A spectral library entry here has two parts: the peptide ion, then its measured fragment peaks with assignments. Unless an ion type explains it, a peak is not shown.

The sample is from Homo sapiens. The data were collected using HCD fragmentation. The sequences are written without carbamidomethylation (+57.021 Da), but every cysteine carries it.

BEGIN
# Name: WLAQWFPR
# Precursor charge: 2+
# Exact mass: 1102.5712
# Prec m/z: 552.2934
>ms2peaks
120.081:481 immonium F
159.092:459 immonium W
175.119:218 y1
255.149:398 y2-NH3
272.176:653 y2
300.171:174 b2
419.240:153 y3
543.780:136 prec-NH3++
605.319:227 y4
733.378:220 y5
804.416:999 y6
917.500:285 y7
END
Confidence: near certain, 99%

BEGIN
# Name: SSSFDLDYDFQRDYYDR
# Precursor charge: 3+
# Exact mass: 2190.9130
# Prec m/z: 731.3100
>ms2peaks
120.081:944 immonium F
136.076:444 immonium Y
147.076:628 a2
157.060:234 b2-H2O
175.071:232 b2
175.119:883 y1
244.091:462 b3-H2O
350.136:158 SFD internal
581.768:765 y8++
616.271:233 y4
720.812:764 y10++
778.319:729 y11++
834.860:683 y12++
835.366:999 y12++ isotope
892.369:826 y13++
965.910:451 y14++
1009.423:525 b16++
END
Confidence: near certain, 99%